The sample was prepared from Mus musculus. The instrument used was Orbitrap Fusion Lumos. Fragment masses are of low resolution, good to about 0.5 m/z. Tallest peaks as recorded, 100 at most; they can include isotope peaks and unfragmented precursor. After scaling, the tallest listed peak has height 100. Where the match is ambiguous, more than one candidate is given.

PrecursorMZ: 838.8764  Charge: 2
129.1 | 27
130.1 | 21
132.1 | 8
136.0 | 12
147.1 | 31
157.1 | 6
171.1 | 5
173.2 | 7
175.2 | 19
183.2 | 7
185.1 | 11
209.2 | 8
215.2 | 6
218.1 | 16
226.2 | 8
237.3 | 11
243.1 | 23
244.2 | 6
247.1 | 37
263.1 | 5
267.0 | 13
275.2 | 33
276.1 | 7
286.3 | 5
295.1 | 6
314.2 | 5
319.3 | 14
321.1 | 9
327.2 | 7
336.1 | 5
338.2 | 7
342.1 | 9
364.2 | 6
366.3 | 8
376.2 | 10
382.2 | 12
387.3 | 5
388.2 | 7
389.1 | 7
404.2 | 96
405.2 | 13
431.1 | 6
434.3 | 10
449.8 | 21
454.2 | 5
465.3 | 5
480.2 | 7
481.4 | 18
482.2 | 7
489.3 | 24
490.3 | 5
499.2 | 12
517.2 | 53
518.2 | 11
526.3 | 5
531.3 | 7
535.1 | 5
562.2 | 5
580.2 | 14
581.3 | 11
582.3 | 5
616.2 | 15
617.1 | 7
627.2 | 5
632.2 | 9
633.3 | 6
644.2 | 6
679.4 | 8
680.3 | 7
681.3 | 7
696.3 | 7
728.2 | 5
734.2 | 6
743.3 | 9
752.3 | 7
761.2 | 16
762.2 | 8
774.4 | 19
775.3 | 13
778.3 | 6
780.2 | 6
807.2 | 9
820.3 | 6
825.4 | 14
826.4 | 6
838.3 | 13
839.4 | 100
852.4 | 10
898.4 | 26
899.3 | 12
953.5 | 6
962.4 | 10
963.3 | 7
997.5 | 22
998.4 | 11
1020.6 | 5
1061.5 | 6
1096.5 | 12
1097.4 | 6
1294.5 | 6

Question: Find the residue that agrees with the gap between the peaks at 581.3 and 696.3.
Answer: Delta = 115.0; match: aspartate (D) (residue mass 115.0).

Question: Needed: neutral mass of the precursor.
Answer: 1675.738 Da, found by subtracting 1.00728 from the m/z and multiplying the difference by 2.

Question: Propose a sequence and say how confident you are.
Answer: [Ammonia-loss]-QYELVVHEDM[Oxidation]DTAK 0.99

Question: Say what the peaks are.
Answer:
129.1 y1-H2O
136.0 immonium Y
147.1 y1
218.1 y2
247.1 a2
275.2 b2
319.3 y3
376.2 a3
404.2 b3
405.2 b3 iso1
434.3 y4
489.3 a4
499.2 b4-H2O
517.2 b4
518.2 b4 iso1
531.3 y9 2+
581.3 y5
582.3 y5 iso1
616.2 b5
617.1 b5 iso1
696.3 y6
825.4 y7
826.4 y7 iso1
852.4 b7
953.5 a8
962.4 y8
963.3 y8 iso1
1061.5 y9
1096.5 b9
1097.4 b9 iso1